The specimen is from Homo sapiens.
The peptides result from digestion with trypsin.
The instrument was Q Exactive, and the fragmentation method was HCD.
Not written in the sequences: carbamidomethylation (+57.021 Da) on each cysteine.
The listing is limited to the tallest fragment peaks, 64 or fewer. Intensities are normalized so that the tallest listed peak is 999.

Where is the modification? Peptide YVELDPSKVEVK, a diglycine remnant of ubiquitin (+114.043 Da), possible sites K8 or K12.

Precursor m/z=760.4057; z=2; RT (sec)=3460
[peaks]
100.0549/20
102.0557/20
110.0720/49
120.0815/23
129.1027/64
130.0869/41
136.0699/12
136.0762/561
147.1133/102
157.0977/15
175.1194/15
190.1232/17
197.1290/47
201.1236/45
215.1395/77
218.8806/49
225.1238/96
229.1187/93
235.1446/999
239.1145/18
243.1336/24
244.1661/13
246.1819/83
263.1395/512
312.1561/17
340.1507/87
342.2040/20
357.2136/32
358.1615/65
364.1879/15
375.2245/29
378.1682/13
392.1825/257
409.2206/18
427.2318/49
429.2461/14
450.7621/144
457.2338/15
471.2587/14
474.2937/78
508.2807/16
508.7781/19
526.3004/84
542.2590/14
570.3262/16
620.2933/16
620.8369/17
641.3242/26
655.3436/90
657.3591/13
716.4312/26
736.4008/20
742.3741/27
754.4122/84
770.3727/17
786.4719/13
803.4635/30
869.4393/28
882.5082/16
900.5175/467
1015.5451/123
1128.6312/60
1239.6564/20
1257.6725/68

Supporting ion data: y1 at 147.1133, y2 at 246.1819 and y4 at 474.2937. Fit: K8, not K12. The answer is K8, corresponding to YVELDPSK[GG]VEVK.

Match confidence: high, 99%
Assignments: a2 at 235.1446, immonium Y at 136.0762, b2 at 263.1395, y7 at 900.5175, b3 at 392.1825, y7++ at 450.7621, y8 at 1015.5451, y1 at 147.1133, EL-H2O internal at 225.1238, VE internal at 229.1187, PSK[GG]VE internal at 655.3436, ELD-H2O internal at 340.1507, PSK[GG]V internal at 526.3004, PSK[GG]VEV internal at 754.4122, y2 at 246.1819, y4 at 474.2937, EL-CO internal at 215.1395, y10 at 1257.6725, ELD internal at 358.1615, y1-H2O at 129.1027, y9 at 1128.6312, PSK[GG] internal at 427.2318, VE-CO internal at 201.1236, y1-NH3 at 130.0869, y3-H2O at 357.2136, y6 at 803.4635, y3 at 375.2245, y5 at 716.4312, EL internal at 243.1336, y10-H2O at 1239.6564, VEL internal at 342.2040, immonium E at 102.0557, y8++ iso1 at 508.7781, PSK[GG]-H2O internal at 409.2206, y7-H2O at 882.5082, y8++ at 508.2807, K[GG]VEV internal at 570.3262, b5 at 620.2933, VELD internal at 457.2338, a3 at 364.1879, DPSK[GG] internal at 542.2590, SK[GG]V internal at 429.2461, K[GG]VE internal at 471.2587